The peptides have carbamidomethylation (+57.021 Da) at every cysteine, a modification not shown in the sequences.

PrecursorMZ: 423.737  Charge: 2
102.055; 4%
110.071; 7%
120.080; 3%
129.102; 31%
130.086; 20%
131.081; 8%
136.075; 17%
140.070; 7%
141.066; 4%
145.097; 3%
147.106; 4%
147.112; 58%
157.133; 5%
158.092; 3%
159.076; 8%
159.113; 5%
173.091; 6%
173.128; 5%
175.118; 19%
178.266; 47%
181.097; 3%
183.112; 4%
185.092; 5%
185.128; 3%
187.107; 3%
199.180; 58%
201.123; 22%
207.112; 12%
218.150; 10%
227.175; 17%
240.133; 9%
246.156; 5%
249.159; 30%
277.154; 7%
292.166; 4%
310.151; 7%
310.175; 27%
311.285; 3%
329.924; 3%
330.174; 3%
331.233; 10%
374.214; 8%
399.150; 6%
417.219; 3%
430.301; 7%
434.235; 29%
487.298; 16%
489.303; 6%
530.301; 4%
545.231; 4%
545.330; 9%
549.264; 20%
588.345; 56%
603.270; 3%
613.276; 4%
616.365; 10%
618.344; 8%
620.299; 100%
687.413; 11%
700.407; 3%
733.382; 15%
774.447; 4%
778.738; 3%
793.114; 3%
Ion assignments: y1 +R 175.118; y2 +A 246.156; y4 +ST 434.235; y5 +D 549.264; y6 +A 620.299; y7 +L 733.382; b2 +LL 227.175; y1-NH3 158.092; y3-NH3 330.174; y6-NH3 603.270; a2 199.180
Candidate: LLADSTAR
Confidence in the match: 99%
Molecular formula: C35H63N11O13
Calculated mass: 845.4607 Da
Matched intensity: 32%
Bond coverage: 6 of 7
Order not shown by the fragments: S5-T6

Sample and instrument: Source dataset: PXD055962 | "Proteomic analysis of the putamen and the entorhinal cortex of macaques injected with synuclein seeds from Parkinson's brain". Conditions of this sample: organism: Papio (baboon). Digested with trypsin. Tandem mass spectra were obtained on Orbitrap Fusion Lumos by means of HCD fragmentation.